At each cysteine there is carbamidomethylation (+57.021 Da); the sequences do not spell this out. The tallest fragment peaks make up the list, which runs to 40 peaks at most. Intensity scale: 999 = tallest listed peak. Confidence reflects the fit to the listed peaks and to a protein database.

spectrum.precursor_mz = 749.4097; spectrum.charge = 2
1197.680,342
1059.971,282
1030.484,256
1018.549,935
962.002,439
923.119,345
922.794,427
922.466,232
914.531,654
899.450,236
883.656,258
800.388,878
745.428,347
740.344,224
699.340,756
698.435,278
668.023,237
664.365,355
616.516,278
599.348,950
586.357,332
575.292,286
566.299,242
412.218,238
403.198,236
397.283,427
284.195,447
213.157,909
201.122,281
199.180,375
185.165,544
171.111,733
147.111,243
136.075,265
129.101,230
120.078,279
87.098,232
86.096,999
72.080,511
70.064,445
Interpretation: GILIAMVTPGSPADR
Confidence: almost certain
Modifications: none | Chemical formula: C65H112N18O20S | Precursor mass error: +1.8 ppm | Bonds covered: 7 of 14 | Protein match: Putative protease Do-like 14 (L484_006670, W9RQ48) | Protein positions: 324-338 | Specificity: one end was not made by the enzyme | Order taken from the database: G1-I2, P9-R15
Fragment ions: 699.340 -> y7 | 800.388 -> y8 | 899.450 -> y9 | 1030.484 -> y10 | 664.365 -> y13(2+) | 171.111 -> b2 | 284.195 -> b3 | 397.283 -> b4 | 599.348 -> b6 | 698.435 -> b7 | 201.122 -> int. VT | 403.198 -> int. AMVT | 70.064 -> immonium P | 72.080 -> immonium V | 86.096 -> immonium L/I

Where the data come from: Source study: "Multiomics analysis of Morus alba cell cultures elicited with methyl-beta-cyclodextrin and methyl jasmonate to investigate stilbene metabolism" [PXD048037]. Sample organism: Morus alba. Experimental condition: material: suspension culture cells; extract: total protein, phenol extraction, tryptic digest. The digesting enzyme was trypsin. MS/MS on 6550 iFunnel Q-TOF LC/MS, fragmentation by CID.